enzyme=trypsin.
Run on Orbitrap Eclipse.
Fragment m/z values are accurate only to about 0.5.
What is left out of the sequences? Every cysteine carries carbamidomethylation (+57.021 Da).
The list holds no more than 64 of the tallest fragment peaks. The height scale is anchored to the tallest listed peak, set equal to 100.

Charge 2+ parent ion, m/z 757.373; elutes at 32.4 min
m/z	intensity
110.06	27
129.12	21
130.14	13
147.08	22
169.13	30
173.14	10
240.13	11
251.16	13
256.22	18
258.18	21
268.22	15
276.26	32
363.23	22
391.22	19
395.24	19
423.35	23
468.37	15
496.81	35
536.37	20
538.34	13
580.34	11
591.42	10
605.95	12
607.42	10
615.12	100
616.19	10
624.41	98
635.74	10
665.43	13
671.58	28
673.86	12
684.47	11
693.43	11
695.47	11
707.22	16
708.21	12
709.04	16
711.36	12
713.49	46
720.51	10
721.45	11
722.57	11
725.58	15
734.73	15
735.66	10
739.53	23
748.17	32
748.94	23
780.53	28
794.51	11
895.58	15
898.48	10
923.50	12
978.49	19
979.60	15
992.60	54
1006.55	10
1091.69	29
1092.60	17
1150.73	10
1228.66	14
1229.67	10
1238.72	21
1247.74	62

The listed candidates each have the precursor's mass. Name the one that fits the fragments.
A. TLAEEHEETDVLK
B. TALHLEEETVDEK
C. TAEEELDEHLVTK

Option B: TALHLEEETVDEK. b and y ion matches: 5 for A, 19 for B and 6 for C.

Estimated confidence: almost certain
Ion assignments: y1 at 147.08 | y2 at 276.26 | y3 at 391.22 | y5 at 591.42 | y6 at 720.51 | y8 at 978.49 | y9 at 1091.69 | y10 at 1228.66 | y10 2+ at 615.12 | y11 2+ at 671.58 | y12 2+ at 707.22 | b2 at 173.14 | b4 at 423.35 | b5 at 536.37 | b6 at 665.43 | b7 at 794.51 | b8 at 923.50 | b11 at 1238.72 | y1-H2O at 129.12 | b3-H2O at 268.22 | b9-H2O at 1006.55 | a4 at 395.24 | a3 or y2-H2O at 258.18 | prec-H2O 2+ at 748.17 | Imm-H at 110.06 | y8 13C at 979.60 | y9 13C at 1092.60 | y10 13C at 1229.67